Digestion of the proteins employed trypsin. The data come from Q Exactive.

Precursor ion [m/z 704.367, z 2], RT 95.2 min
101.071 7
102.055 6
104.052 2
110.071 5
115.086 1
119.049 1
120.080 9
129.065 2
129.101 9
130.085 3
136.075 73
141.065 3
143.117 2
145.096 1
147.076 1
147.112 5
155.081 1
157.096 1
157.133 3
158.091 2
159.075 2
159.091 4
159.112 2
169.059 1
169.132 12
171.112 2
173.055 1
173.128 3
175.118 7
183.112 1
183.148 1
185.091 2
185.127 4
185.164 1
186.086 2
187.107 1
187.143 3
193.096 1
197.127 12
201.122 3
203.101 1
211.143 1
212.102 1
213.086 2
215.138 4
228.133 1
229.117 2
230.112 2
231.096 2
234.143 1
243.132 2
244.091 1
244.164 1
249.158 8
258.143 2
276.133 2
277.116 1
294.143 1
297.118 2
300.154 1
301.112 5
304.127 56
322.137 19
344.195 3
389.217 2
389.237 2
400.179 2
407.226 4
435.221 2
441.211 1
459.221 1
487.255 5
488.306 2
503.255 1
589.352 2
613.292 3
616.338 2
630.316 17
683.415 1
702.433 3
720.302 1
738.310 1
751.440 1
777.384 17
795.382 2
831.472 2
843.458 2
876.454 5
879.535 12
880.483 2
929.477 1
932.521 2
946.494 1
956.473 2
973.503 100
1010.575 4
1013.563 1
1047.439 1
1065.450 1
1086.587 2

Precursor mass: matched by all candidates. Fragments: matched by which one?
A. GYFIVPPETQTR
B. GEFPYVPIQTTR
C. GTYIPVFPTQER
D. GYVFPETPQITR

GTYIPVFPTQER, listed as C. How many b and y ions does each candidate match? 1 for A, 1 for B, 10 for C and 1 for D.

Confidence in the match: near certain, 99%
Labelled peaks: 101.071: imm. Q | 102.055: imm. E | 120.080: imm. F | 136.075: imm. Y | 141.065: b2-18 | 158.091: y1-17 | 159.075: b2 | 169.132: PV-28 internal | 175.118: y1 | 183.148: IP-28 internal | 197.127: PV internal | 211.143: IP internal | 212.102: TQ-18 internal | 230.112: TQ internal | 294.143: a3 | 304.127: b3-18 | 322.137: b3 | 344.195: PVF internal | 407.226: a4 | 435.221: b4 | 487.255: y8^2 | 613.292: y5-17 | 630.316: y5 | 777.384: y6 | 876.454: y7 | 956.473: y8-17 | 973.503: y8 | 1086.587: y9